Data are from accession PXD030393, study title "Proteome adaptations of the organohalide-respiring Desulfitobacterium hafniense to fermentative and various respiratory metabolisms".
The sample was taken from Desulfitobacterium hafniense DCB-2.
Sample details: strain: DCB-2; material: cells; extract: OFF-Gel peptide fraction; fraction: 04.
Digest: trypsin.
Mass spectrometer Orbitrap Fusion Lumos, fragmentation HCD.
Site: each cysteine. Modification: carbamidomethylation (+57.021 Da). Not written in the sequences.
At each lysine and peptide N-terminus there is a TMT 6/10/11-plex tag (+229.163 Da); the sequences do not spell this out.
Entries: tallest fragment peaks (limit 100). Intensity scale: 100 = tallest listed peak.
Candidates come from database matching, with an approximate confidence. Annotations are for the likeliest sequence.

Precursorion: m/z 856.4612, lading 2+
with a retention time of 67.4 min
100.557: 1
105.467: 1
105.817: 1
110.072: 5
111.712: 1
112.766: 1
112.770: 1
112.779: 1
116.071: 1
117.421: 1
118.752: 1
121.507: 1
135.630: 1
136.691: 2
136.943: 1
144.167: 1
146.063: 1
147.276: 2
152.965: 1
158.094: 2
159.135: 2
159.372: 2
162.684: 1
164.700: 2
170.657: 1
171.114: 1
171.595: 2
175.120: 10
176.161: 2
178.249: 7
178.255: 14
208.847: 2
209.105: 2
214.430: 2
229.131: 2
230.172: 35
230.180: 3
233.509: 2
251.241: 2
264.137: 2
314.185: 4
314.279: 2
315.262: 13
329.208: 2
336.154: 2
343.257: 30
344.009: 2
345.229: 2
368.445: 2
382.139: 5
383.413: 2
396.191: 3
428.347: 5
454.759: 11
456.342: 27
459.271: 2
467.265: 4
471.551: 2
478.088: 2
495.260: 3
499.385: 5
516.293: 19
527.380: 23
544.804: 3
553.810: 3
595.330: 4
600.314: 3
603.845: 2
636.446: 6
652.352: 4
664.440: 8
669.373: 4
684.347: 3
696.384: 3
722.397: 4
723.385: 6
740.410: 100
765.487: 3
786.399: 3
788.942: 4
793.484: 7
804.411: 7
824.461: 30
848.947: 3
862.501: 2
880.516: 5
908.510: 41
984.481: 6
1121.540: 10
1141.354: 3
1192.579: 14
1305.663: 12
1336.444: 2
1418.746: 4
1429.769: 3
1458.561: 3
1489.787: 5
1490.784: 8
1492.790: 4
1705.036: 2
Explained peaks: Imm-H = 110.072; y1-NH3 = 158.094; y1 = 175.120; y2-NH3 = 229.131; intact tag = 230.172; a1 = 315.262; b1 = 343.257; y3 = 345.229; internal HED = 382.139; a2 = 428.347; b6²⁺ = 454.759; b2 = 456.342; y4 = 459.271; a3 = 499.385; b3 = 527.380; b8-H2O²⁺ = 544.804; b8²⁺ = 553.810; a4 = 636.446; b4 = 664.440; b10²⁺ = 684.347; y7-CH4SO = 740.410; a5 = 765.487; y7-H2O = 786.399; b5 = 793.484; y7 = 804.411; parent-CH4SO²⁺ = 824.461; a6 = 880.516; b6 = 908.510; y9-CH4SO = 984.481; y10-CH4SO = 1121.540; y11-CH4SO = 1192.579; y12-CH4SO = 1305.663
Possible sequences:
  LLAHEDPTM[Oxidation]NVAR (prob. 98%)
PTMs: oxidation on M9; Theoretical neutral mass: 1710.8926 Da; Precursor mass error: +8.9 ppm; Matched intensity: 69%; Bond coverage: 10 of 12; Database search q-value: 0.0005; Source protein: 4-phytase (Dhaf_0453, B8G1Z7); Protein's organism: Desulfitobacterium hafniense; Observed mass: 1710.908 Da; Order not fixed by the main ion series: P7-T8, V11-A12